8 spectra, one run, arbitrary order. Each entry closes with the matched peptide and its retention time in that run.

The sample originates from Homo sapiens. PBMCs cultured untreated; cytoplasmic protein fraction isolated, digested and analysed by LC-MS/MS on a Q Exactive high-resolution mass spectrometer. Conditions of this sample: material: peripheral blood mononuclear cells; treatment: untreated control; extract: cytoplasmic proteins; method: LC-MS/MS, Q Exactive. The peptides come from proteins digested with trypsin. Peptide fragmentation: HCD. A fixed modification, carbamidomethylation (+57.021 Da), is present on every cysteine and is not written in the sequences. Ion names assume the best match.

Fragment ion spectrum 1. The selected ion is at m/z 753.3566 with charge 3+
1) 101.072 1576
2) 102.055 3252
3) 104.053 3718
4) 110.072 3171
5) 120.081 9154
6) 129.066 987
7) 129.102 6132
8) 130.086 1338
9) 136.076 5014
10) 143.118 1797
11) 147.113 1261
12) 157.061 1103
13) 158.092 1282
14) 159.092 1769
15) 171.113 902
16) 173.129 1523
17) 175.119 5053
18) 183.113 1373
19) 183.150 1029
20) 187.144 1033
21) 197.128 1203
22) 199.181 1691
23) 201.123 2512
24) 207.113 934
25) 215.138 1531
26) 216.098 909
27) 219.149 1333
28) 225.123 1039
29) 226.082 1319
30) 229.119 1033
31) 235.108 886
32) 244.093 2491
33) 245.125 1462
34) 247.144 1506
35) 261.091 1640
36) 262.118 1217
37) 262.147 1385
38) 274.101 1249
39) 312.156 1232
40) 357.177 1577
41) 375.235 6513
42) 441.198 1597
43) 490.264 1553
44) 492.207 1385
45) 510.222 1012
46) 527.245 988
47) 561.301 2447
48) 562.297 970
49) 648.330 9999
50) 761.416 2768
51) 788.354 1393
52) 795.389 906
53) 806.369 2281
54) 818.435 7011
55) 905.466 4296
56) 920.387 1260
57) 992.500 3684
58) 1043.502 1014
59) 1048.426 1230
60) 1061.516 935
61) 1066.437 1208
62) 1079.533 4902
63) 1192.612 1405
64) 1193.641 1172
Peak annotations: y1 +R 175.119 | y3 +LS 375.235 | y4 +D 490.264 | y5 +A 561.301 | y6 +S 648.330 | y7 +I 761.416 | y8 +G 818.435 | y9 +S 905.466 | y10 +S 992.500 | y11 +S 1079.533 | y12 +L 1192.612 | b2 +QD 244.093 | b3 +L 357.177 | b7 806.369 | y1-NH3 158.092 | y2-NH3 245.125 | y11-H2O 1061.516 | b2-H2O 226.082 | b4-NH3 441.198 | b5-H2O 527.245 | b7-H2O 788.354 | b8-NH3 920.387 | a1 101.072 | a2 216.098 | internal GI-CO 143.118 | internal GI 171.113 | internal LS-CO 173.129 | internal LS-H2O 183.113 | internal LT-CO 187.144 | internal LT-H2O 197.128 | internal LS 201.123 | internal SF-CO 207.113 | internal LT 215.138 | internal DL 229.119 | internal SF 235.108 | internal ME 261.091 | internal FN 262.118 | internal SAD 274.101 | E immonium 102.055 | M immonium 104.053 | F immonium 120.081
Suggested sequence: QDLTSFNMELSSSGISADLSR, 99%
Retention time: 200.3 min

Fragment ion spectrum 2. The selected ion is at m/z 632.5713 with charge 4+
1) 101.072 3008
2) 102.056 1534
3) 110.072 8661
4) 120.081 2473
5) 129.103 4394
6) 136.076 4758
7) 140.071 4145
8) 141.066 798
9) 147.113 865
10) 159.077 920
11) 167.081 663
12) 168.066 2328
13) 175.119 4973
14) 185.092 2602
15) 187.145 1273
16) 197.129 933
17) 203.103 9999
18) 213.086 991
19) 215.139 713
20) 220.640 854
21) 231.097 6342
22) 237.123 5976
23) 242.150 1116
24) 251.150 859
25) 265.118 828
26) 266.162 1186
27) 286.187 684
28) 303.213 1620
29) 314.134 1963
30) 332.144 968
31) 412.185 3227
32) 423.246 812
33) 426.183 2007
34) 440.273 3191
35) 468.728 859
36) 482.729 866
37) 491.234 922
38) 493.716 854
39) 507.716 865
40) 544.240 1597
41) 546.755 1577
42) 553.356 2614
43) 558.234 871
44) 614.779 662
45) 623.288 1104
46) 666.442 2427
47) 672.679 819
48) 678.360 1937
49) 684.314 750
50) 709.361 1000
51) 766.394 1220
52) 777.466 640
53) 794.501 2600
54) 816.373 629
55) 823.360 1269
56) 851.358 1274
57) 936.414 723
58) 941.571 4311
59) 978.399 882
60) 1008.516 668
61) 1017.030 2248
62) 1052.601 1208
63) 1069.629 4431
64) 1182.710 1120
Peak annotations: y1 +R 175.119 | y2 +K 303.213 | y3 +H 440.273 | y3²⁺ 220.640 | y4 +I 553.356 | y5 +L 666.442 | y6 +Q 794.501 | y7 +F 941.571 | y8 +Q 1069.629 | y9 +L 1182.710 | y16²⁺ 1017.030 | y16³⁺ 678.360 | y18³⁺ +TY 766.394 | b2 +TE 231.097 | b3 +T 332.144 | y2-NH3 286.187 | y3-NH3 423.246 | y6-NH3 777.466 | y8-NH3 1052.601 | y16-NH3²⁺ 1008.516 | b2-H2O 213.086 | b3-H2O 314.134 | a2 203.103 | internal TY-CO 237.123 | internal LQ 242.150 | internal HL 251.150 | internal TY 265.118 | internal HK 266.162 | Q immonium 101.072 | E immonium 102.056 | H immonium 110.072 | F immonium 120.081 | Y immonium 136.076
Suggested sequence: TETYPDRGQCHLQFQLIHKR, 99%
Retention time: 64.7 min

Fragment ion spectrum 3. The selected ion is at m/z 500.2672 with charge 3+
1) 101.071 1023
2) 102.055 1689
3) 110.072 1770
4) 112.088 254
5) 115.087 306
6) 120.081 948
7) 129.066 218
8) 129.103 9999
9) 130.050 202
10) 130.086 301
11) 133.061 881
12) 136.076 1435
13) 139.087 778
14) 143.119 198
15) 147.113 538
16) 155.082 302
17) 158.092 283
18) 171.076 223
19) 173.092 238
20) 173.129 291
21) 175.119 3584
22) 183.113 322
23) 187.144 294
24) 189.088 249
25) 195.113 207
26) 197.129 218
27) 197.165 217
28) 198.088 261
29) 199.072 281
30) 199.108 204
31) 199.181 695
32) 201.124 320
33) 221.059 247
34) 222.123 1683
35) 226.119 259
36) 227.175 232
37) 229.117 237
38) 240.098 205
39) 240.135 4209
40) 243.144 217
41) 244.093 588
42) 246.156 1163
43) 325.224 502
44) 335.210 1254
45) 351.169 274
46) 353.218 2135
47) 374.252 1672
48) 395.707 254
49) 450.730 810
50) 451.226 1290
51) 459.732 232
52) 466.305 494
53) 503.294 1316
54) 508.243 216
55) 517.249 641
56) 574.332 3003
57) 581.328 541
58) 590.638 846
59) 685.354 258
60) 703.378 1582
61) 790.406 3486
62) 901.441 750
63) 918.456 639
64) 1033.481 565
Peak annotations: y1 +R 175.119 | y2 +A 246.156 | y3 +K 374.252 | y4 +E 503.294 | y5 +A 574.332 | y6 +E 703.378 | y7 +S 790.406 | y7²⁺ 395.707 | y8 +Q 918.456 | y8²⁺ 459.732 | y9 +D 1033.481 | y9²⁺ 517.249 | b2 +[Gln->pyro-Glu]-QK 240.135 | b3 +I 353.218 | b4 +L 466.305 | b5 +D 581.328 | y1-NH3 158.092 | y4-H2O²⁺ 243.144 | y8-NH3 901.441 | y8-H2O²⁺ 450.730 | y8-NH3²⁺ 451.226 | y9-H2O²⁺ 508.243 | b2-H2O 222.123 | b3-H2O 335.210 | a3 325.224 | internal IL-CO 199.181 | internal LD-CO 201.124 | internal IL 227.175 | internal LD 229.117 | internal DQ 244.093 | Q immonium 101.071 | E immonium 102.055 | R-NH3 immonium 112.088
Suggested sequence: [Gln->pyro-Glu]-QKILDQSEAEKAR, 99%
Retention time: 33.7 min

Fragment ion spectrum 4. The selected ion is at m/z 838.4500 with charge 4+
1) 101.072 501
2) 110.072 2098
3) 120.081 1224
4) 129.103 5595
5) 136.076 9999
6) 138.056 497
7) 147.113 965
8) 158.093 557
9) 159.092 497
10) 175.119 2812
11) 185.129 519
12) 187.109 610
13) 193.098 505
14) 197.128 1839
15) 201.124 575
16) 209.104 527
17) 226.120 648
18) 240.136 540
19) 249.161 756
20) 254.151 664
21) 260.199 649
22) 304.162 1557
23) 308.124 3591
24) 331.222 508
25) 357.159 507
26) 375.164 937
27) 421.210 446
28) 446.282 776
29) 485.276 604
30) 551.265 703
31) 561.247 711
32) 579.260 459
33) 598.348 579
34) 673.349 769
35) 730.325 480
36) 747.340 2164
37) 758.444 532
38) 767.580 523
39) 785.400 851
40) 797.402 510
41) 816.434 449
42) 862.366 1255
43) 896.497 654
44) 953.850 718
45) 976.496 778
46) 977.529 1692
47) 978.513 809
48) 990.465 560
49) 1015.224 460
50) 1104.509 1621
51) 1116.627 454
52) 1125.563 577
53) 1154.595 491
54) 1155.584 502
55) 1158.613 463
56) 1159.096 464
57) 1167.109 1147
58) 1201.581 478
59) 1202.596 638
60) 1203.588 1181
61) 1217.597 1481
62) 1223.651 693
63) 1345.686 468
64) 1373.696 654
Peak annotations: y1 +R 175.119 | y2 +E 304.162 | y5 +QWE 747.340 | y6 +D 862.366 | y7 +K 990.465 | y8 +N 1104.509 | y9 +L 1217.597 | y10 +K 1345.686 | y10²⁺ 673.349 | y15²⁺ 976.496 | y18²⁺ +PQR 1167.109 | y19²⁺ +L 1223.651 | y21³⁺ +KL 896.497 | y23³⁺ +GD 953.850 | y24³⁺ +A 977.529 | y25³⁺ +L 1015.224 | b3 +SGY 308.124 | b4 +L 421.210 | y1-NH3 158.093 | y5-NH3 730.325 | y12-NH3²⁺ 797.402 | y18-NH3²⁺ 1158.613 | internal LA 185.129 | internal PQ 226.120 | Q immonium 101.072 | H immonium 110.072 | Y immonium 136.076 | W immonium 159.092
Suggested sequence: SGYLAGDKLLPQRVLEQHKLNKDQWEER, 99%
Retention time: 115.4 min

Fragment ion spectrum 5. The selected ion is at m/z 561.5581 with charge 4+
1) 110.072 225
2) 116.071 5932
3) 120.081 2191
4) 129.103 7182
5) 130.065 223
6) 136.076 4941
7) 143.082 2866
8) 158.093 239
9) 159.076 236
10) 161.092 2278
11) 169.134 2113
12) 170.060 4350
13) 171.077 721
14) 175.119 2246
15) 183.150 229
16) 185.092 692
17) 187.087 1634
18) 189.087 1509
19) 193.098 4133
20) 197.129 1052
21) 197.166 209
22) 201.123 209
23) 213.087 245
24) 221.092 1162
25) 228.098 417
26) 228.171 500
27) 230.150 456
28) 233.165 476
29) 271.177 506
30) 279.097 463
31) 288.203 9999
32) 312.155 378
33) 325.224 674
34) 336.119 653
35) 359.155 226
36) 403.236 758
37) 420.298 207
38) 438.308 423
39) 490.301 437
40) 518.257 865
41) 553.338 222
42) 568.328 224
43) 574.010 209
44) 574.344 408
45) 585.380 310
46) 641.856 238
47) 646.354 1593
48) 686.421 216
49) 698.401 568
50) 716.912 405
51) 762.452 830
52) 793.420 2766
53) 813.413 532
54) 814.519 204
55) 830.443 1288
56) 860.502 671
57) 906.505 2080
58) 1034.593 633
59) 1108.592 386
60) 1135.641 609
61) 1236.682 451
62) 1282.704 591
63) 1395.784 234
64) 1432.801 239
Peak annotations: y1 +R 175.119 | y2 +I 288.203 | y4 +DD 518.257 | y5 +K 646.354 | y6 +F 793.420 | y7 +L 906.505 | y8 +K 1034.593 | y9 +T 1135.641 | y9²⁺ 568.328 | y10 +F 1282.704 | y10²⁺ 641.856 | y11 +L 1395.784 | y11²⁺ 698.401 | y12²⁺ +K 762.452 | y14²⁺ +PV 860.502 | y14³⁺ 574.010 | b2 +ST 189.087 | y1-NH3 158.093 | y2-NH3 271.177 | b2-H2O 171.077 | b3-H2O 228.098 | b13-H2O 1432.801 | a2 161.092 | internal TG 159.076 | internal PV-CO 169.134 | internal DP-CO 185.092 | internal GY-CO 193.098 | internal PV 197.129 | internal DP 213.087 | internal GY 221.092 | internal VK 228.171 | internal TK 230.150 | internal YD 279.097 | internal DPV 312.155 | internal PVK 325.224 | internal GYD 336.119 | internal KDD 359.155 | internal PVKL 438.308 | internal KLFT 490.301 | internal PVKLF 585.380 | internal PVKLFT 686.421 | F immonium 120.081 | Y immonium 136.076 | y14³⁺ M+1 574.344
Suggested sequence: STGYDPVKLFTKLFKDDIR, 99%
Retention time: 215.5 min

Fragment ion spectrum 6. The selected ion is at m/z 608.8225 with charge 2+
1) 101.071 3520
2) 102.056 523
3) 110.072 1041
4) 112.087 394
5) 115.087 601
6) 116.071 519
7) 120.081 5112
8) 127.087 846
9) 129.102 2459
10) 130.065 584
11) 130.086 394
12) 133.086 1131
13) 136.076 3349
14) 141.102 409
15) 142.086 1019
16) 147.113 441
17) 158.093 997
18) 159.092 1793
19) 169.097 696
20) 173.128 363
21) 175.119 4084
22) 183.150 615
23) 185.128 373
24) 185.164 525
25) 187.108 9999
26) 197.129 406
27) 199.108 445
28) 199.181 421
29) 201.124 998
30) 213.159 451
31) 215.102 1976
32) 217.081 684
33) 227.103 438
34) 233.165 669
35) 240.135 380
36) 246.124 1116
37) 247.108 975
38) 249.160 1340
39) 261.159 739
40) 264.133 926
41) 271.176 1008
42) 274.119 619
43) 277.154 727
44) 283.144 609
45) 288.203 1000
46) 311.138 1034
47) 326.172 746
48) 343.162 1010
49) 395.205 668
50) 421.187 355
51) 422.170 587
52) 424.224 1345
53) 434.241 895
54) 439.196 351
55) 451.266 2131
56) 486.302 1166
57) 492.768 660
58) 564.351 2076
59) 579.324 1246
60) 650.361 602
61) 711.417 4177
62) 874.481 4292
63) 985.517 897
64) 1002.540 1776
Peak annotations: y1 +R 175.119 | y2 +I 288.203 | y3 +Y 451.266 | y4 +L 564.351 | y5 +F 711.417 | y6 +Y 874.481 | y7 +Q 1002.540 | b2 +DV 215.102 | b3 +Q 343.162 | y1-NH3 158.093 | y2-NH3 271.176 | y3-NH3 434.241 | y7-NH3 985.517 | a2 187.108 | internal FL-CO 233.165 | internal LY-CO 249.160 | internal FL 261.159 | internal LY 277.154 | internal YF-CO 283.144 | internal YF 311.138 | internal YFL 424.224 | internal QYF 439.196 | Q immonium 101.071 | R-NH3 immonium 112.087 | F immonium 120.081 | Y immonium 136.076
Suggested sequence: DVQYFLYIR, 99%
Retention time: 184.1 min

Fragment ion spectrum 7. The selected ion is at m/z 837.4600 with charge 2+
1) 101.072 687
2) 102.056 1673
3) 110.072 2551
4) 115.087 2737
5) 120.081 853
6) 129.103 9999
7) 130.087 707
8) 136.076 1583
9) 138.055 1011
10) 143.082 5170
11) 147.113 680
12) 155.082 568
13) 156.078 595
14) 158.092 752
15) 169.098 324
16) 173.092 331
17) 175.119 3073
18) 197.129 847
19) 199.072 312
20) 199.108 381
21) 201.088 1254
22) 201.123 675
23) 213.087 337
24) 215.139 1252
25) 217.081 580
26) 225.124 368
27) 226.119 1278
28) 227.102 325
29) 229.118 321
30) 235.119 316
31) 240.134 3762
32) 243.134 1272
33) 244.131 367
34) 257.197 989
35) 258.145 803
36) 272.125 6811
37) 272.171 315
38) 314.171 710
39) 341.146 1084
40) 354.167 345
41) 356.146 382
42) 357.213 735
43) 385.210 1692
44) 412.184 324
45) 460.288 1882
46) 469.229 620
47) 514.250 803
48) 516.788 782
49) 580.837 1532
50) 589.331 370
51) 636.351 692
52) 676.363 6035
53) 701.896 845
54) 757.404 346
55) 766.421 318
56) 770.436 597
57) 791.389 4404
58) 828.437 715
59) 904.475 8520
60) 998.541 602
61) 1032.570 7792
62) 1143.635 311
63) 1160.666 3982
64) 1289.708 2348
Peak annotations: y1 +R 175.119 | y4 +LTA 460.288 | y5 +E 589.331 | y6 +S 676.363 | y7 +D 791.389 | y8 +L 904.475 | y9 +K 1032.570 | y9²⁺ 516.788 | y10 +K 1160.666 | y10²⁺ 580.837 | y11 +E 1289.708 | y12²⁺ +L 701.896 | y13²⁺ +E 766.421 | b2 +AA 143.082 | b3 +E 272.125 | b4 +L 385.210 | b5 +E 514.250 | b7 +KK 770.436 | y1-NH3 158.092 | y10-NH3 1143.635 | y11-H2O²⁺ 636.351 | a2 115.087 | a3 244.131 | a4 357.213 | internal TA-H2O 155.082 | internal TA 173.092 | internal LT-H2O 197.129 | internal SE-H2O 199.072 | internal AE 201.088 | internal LD-CO 201.123 | internal LT 215.139 | internal SE 217.081 | internal EL-H2O 225.124 | internal LD 229.118 | internal EK-H2O 240.134 | internal EL 243.134 | internal KK 257.197 | internal EK 258.145 | internal AEL 314.171 | E immonium 102.056
Suggested sequence: AAELEKKLDSELTAR, 99%
Retention time: 79.3 min

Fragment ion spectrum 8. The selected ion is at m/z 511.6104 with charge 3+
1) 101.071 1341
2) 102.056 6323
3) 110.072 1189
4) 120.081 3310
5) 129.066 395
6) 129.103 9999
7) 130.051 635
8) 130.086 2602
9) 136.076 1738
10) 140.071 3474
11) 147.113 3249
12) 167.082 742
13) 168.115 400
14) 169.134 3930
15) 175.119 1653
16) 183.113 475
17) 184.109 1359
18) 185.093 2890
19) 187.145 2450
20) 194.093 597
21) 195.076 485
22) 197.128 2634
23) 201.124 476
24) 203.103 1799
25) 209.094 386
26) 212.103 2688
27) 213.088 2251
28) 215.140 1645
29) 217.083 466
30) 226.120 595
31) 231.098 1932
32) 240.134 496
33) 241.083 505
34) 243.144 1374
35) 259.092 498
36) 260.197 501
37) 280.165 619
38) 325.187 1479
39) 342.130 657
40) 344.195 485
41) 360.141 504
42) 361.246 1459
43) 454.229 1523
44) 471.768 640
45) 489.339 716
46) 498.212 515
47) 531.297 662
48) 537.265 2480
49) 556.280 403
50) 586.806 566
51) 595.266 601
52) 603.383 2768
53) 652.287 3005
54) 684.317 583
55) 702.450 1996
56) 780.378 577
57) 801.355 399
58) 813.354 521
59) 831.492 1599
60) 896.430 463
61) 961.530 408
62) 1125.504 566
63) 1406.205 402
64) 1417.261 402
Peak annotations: y1 +K 147.113 | y2 +L 260.197 | y3 +T 361.246 | y4 +K 489.339 | y5 +N 603.383 | y6 +V 702.450 | y7 +E 831.492 | y9²⁺ +TE 531.297 | y1-H2O 129.103 | y1-NH3 130.086 | y8-H2O²⁺ 471.768 | y10-H2O²⁺ 586.806 | b2-H2O 212.103 | b2-NH3 213.088 | b3-H2O 325.187 | b4-H2O 454.229 | b6-H2O 684.317 | b7-H2O 813.354 | a1 101.071 | internal ETE-H2O 342.130 | internal NKT 344.195 | internal ETE 360.141 | E immonium 102.056
Suggested sequence: QTIETEEVNKTLK, 99%
Retention time: 41.3 min